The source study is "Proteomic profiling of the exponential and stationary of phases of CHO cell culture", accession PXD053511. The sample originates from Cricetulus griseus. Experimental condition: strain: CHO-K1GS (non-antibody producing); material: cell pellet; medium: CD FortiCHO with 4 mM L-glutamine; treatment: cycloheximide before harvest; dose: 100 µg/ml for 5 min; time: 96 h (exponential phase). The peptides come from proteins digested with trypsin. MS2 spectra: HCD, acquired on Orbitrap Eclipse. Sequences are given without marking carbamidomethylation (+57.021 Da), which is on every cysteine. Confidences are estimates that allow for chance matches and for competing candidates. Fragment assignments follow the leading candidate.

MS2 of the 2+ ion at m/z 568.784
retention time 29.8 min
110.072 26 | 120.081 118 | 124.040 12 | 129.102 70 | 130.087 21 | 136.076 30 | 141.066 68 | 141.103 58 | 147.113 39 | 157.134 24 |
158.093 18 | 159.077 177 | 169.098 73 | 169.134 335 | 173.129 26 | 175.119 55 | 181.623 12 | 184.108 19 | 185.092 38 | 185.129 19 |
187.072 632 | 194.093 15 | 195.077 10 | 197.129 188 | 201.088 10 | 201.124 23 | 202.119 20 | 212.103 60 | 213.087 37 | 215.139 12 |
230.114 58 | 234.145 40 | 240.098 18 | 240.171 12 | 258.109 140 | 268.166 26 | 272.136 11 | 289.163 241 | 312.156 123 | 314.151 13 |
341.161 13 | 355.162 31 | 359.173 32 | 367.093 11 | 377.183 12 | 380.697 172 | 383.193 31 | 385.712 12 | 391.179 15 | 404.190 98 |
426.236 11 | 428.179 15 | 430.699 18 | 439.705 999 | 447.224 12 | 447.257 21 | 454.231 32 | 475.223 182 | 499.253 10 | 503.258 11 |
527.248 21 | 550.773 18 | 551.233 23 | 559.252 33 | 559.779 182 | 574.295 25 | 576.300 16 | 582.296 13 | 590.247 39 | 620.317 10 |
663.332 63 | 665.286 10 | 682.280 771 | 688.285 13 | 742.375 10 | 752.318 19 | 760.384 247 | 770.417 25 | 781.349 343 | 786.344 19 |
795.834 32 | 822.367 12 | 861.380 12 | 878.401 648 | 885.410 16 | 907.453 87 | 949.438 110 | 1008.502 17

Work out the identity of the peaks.
Imm-F at 120.081, y1-18 at 129.102, y1-17 at 130.087, y1 at 147.113, a2 at 202.119, b2-18 at 212.103, b2-17 at 213.087, b2 at 230.114, y2 at 234.145, b3-18 at 359.173, b3 at 377.183, y7(2+) at 380.697, y4 at 447.257, y8(2+) at 454.231, p-18(2+) at 559.779, y5 at 576.300, y6 at 663.332, y7-18 at 742.375, y7 at 760.384, b7-18 at 786.344, b8-18 at 885.410, y8 at 907.453, y9 at 1008.502

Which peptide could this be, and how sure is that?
{"QTFPSENVSK": "confident"}
Another precursor seems to contribute: GEAPVDYDGGR, charge 2, m/z 568.26; its peaks: y1 at 175.119, b2 at 187.072, b3 at 258.109, y3 at 289.163, b4 at 355.162, y4 at 404.190, y6 at 682.280, y7 at 781.349, y8 at 878.401, y9 at 949.438